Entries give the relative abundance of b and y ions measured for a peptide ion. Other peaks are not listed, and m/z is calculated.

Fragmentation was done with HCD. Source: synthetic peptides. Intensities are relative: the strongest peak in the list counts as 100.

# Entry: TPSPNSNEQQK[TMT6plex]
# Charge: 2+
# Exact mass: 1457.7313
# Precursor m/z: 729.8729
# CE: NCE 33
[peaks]
199.108 [38%] = b2
286.140 [12%] = b3
376.276 [51%] = y1
504.334 [40%] = y2
587.307 [100%] = y8^2+
630.823 [34%] = y9^2+
632.393 [38%] = y3
679.349 [11%] = y10^2+
761.435 [28%] = y4
875.478 [34%] = y5
962.510 [39%] = y6
1076.553 [17%] = y7
1173.606 [47%] = y8
1260.638 [30%] = y9
//

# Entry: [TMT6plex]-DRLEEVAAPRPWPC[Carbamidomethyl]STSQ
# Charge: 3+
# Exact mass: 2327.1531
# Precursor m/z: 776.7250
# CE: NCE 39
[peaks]
147.076 [100%] = y1
234.108 [68%] = y2
251.153 [23%] = b2^2+
307.695 [2%] = b3^2+
335.156 [2%] = y3
345.197 [31%] = b1
372.216 [29%] = b4^2+
436.737 [57%] = b5^2+
486.272 [23%] = b6^2+
501.298 [11%] = b2
521.790 [41%] = b7^2+
557.309 [43%] = b8^2+
605.835 [3%] = b9^2+
679.272 [8%] = y6
683.886 [11%] = b10^2+
743.425 [8%] = b4
825.452 [8%] = b12^2+
872.468 [12%] = b5
873.978 [2%] = b13^2+
953.993 [2%] = b14^2+
971.536 [5%] = b6
992.489 [2%] = y17^2+
997.509 [4%] = b15^2+
1042.573 [8%] = b7
1091.549 [2%] = b17^2+
1113.610 [12%] = b8
1210.663 [2%] = b9
1215.557 [4%] = y10
1286.595 [2%] = y11
1357.632 [3%] = y12
1456.700 [2%] = y13
//

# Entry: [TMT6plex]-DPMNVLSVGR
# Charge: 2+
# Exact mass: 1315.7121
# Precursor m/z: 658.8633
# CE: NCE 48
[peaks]
175.119 [36%] = y1
232.140 [10%] = y2
331.209 [5%] = y3
345.197 [100%] = b1
418.241 [8%] = y4
442.250 [19%] = b2
531.325 [5%] = y5
573.290 [23%] = b3
630.393 [4%] = y6
687.333 [43%] = b4
744.436 [3%] = y7
786.402 [7%] = b5
875.477 [1%] = y8
899.486 [2%] = b6
972.530 [13%] = y9
//

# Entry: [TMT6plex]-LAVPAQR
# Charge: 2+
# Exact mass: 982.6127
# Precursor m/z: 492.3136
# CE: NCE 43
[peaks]
175.119 [100%] = y1
236.137 [1%] = y4^2+
303.178 [7%] = y2
343.254 [42%] = b1
374.215 [2%] = y3
414.291 [94%] = b2
471.267 [29%] = y4
513.360 [82%] = b3
570.336 [6%] = y5
610.413 [3%] = b4
641.373 [16%] = y6
681.450 [9%] = b5
//

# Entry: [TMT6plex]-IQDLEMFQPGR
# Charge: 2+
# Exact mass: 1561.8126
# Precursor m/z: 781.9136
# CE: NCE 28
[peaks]
175.119 [15%] = y1
329.193 [33%] = y3
343.254 [55%] = b1
457.252 [9%] = y4
471.313 [16%] = b2
586.340 [100%] = b3
604.320 [7%] = y5
699.424 [11%] = b4
735.361 [31%] = y6
828.466 [43%] = b5
864.403 [11%] = y7
959.507 [24%] = b6
977.487 [89%] = y8
1092.514 [13%] = y9
1106.575 [21%] = b7
1220.573 [47%] = y10
1234.634 [40%] = b8
1388.708 [9%] = b10
//

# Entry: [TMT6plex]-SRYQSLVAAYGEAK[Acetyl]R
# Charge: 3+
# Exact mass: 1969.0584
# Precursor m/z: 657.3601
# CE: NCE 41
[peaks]
175.119 [98%] = y1
237.155 [24%] = b2^2+
317.202 [4%] = b1
318.687 [7%] = b3^2+
345.224 [10%] = y2
382.716 [16%] = b4^2+
416.262 [59%] = y3
426.232 [72%] = b5^2+
473.303 [8%] = b2
482.774 [88%] = b6^2+
532.309 [95%] = b7^2+
545.304 [10%] = y4
567.827 [92%] = b8^2+
602.326 [92%] = y5
603.346 [85%] = b9^2+
636.367 [19%] = b3
684.877 [12%] = b10^2+
713.388 [21%] = b11^2+
749.388 [4%] = y13^2+
764.425 [9%] = b4
765.389 [64%] = y6
777.909 [12%] = b12^2+
836.426 [57%] = y7
851.457 [19%] = b5
907.463 [100%] = y8
964.541 [20%] = b6
1006.532 [33%] = y9
1063.610 [11%] = b7
1119.616 [7%] = y10
1134.647 [8%] = b8
1205.684 [9%] = b9
1206.648 [12%] = y11
//

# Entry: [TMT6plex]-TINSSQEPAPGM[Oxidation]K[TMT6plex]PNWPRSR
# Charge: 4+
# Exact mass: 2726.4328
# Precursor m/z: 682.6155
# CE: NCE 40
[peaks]
175.119 [29%] = y1
258.156 [5%] = y4^2+
262.151 [11%] = y2
331.218 [44%] = b1
423.917 [5%] = y8^3+
444.302 [71%] = b2
456.744 [13%] = y7^2+
515.305 [16%] = y4
524.287 [21%] = y11^3+
547.966 [5%] = y12^3+
558.345 [100%] = b3
580.317 [15%] = y13^3+
635.372 [8%] = y8^2+
645.377 [89%] = b4
701.384 [6%] = y5
732.409 [82%] = b5
737.401 [8%] = y10^2+
785.927 [31%] = y11^2+
815.427 [10%] = y6
821.446 [10%] = y12^2+
860.468 [69%] = b6
869.972 [34%] = y13^2+
908.487 [5%] = b13^2+
912.480 [23%] = y7
989.510 [69%] = b7
1086.563 [5%] = b8
1157.600 [6%] = b9
//

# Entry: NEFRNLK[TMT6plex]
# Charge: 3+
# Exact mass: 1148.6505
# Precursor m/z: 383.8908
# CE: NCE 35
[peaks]
244.093 [2%] = b2
376.276 [100%] = y1
380.256 [20%] = y4^2+
453.790 [38%] = y5^2+
489.360 [12%] = y2
518.311 [8%] = y6^2+
547.262 [2%] = b4
603.403 [12%] = y3
//